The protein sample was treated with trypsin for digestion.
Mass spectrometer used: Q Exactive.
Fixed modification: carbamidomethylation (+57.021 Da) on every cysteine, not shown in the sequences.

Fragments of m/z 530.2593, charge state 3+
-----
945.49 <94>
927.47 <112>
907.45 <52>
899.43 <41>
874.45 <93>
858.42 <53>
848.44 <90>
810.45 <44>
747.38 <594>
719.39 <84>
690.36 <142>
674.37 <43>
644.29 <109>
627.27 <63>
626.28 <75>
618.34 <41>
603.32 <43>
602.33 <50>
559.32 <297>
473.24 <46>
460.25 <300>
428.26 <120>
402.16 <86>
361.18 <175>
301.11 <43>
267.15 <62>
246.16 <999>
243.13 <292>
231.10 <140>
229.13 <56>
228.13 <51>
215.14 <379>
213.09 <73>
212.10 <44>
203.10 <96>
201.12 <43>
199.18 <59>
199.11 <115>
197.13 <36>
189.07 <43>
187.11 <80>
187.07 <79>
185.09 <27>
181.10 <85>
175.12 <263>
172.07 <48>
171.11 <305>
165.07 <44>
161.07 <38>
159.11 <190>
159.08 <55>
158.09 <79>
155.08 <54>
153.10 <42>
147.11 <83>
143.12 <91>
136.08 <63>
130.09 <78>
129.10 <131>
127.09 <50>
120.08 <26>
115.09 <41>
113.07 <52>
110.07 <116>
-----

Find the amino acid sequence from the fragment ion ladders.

The neutral mass is 1587.756 Da for the 3+ precursor at m/z 530.2593.

Take water plus a proton (19.018) as the start and read the y series from the C-terminus:
y1 175.12: +156.10 = R
y2 246.16: +71.04 = A
y3 361.18: +115.02 = D
y4 460.25: +99.07 = V
y5 559.32: +99.07 = V
y6 690.36: +131.04 = M
y7 747.38: +57.02 = G
y8 848.44: +101.06 = T
y9 945.49: +97.05 = P
Difference between MH+ and the last y ion: 643.27 = a gap, not read here

b ladder (N-terminus first), start = proton (1.007):
b2 243.13: +242.12 = maybe E + L/I, or K + N; order not shown
b 644.29: +401.16 = a gap, not read here

Together the steps give <242.12><401.16>PTGMVVDAR, with each open stretch written as its mass.

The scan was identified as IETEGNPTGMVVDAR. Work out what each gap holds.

242.12: IE, 242.127 by calculation
401.16: TEGN, 401.155 by calculation
Its calculated mass is 1587.756 Da, and the precursor gives 1587.756.

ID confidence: 99%
Explained peaks:
158.09 y1-17
159.08 int. TG
161.07 int. GM-28
171.11 int. PT-28
172.07 int. GN
175.12 y1
181.10 y3^2
187.07 int. EG
189.07 int. GM
199.11 int. PT
203.10 int. ET-28
212.10 int. NP
213.09 int. ET-18
215.14 a2
229.13 y2-17
231.10 int. ET
243.13 b2
246.16 y2
301.11 int. EGN
361.18 y3
402.16 int. TEGN
460.25 y4
473.24 y9^2
559.32 y5
626.28 b6-18
627.27 b6-17
644.29 b6
690.36 y6
747.38 y7
848.44 y8
927.47 y9-18
945.49 y9